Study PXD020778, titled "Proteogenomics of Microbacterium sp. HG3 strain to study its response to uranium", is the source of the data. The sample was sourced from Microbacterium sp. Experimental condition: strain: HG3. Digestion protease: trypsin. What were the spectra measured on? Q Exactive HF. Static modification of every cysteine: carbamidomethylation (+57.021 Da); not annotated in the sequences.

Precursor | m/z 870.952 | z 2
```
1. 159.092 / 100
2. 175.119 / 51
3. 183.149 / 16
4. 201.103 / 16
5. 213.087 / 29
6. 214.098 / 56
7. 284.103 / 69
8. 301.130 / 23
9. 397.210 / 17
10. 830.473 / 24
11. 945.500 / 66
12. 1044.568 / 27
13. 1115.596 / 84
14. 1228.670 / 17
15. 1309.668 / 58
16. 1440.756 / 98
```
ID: WNPDIAVDLAERVDK
Est. probability: 90%
Alternatives: none
Calculated monoisotopic mass: 1739.8842 Da | Backbone bonds with an ion: 5 of 14 | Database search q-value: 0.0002
Interpreted peaks:
y7+: 830.473
y8+: 945.500
y9+: 1044.568
y10+: 1115.596
y13+: 1440.756
b2+: 301.130
b2-NH3+: 284.103
int. PD: 213.087
int. PDIA: 397.210
Imm-W: 159.092